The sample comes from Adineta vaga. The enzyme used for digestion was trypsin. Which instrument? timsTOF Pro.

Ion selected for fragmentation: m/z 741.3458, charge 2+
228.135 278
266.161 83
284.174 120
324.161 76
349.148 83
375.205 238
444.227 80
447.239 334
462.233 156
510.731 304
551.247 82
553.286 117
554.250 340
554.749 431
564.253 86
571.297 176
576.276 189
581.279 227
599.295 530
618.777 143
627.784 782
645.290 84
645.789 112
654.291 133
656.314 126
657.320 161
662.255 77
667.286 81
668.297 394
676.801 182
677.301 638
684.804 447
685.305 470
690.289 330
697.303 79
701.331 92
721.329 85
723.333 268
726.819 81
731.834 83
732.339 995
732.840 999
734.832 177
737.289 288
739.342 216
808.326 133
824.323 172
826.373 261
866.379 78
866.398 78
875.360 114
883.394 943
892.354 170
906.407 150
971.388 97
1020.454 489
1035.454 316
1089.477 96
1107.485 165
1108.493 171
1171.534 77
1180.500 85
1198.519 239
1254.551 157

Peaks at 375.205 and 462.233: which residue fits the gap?
The peaks are 87.028 apart, matching serine (S) with residue mass 87.032.

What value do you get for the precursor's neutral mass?
1480.677 Da, the result of (m/z minus 1.00728) times 2.

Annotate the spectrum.
284.174: y2
447.239: y3
576.276: y4
739.342: y5
826.373: y6
883.394: y7
1020.454: y8
510.731: y8^2
1107.485: y9
554.250: y9^2
1254.551: y10
627.784: y10^2
684.804: y11^2
228.135: b2
375.205: b3
462.233: b4
599.295: b5
656.314: b6
906.407: b8
1035.454: b9
1198.519: b10
668.297: b11^2
266.161: y2-H2O
721.329: y5-H2O
866.379: y7-NH3
1089.477: y9-H2O
618.777: y10-H2O^2
444.227: b4-H2O
581.279: b5-H2O
1180.500: b10-H2O
571.297: a5
732.339: parent-H2O^2
732.840: parent-NH3^2
349.148: internal NFS
554.749: y9^2+i
685.305: y11^2+i
1108.493: y9+i

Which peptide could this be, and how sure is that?
LNFSHGSYEYHK
Confidence in the match: high